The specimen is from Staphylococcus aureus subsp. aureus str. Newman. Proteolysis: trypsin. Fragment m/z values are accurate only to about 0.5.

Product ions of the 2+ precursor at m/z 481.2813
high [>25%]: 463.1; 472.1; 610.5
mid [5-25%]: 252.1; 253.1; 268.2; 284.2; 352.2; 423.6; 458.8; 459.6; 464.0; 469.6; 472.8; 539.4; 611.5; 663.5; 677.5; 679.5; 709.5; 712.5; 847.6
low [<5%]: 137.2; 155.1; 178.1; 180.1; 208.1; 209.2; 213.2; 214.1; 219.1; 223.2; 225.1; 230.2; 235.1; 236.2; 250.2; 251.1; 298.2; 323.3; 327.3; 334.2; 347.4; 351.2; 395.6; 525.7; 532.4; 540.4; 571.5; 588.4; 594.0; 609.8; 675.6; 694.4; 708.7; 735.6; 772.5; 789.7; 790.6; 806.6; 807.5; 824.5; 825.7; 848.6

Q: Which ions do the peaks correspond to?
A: 155.1 is y1 +K[Label:13C(6)15N(2)], 268.2 is y2 +I, 539.4 is y5 +SAL, 610.5 is y6 +A, 709.5 is y7 +V, 253.1 is b2 +DH, 352.2 is b3 +V, 694.4 is b7, 807.5 is b8 +I, 250.2 is y2-H2O, 235.1 is b2-H2O, 334.2 is b3-H2O, 472.1 is precursor-H2O++, 540.4 is y5 iso1, 611.5 is y6 iso1

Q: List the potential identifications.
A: DHVASALIK[Label:13C(6)15N(2)]
Est. probability: 99%

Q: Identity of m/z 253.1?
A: The ion b2 gives the peak at m/z 253.1; it corresponds to the first 2 residues (DH), charge 1+.

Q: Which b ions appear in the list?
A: b2, b3, b7 and b8.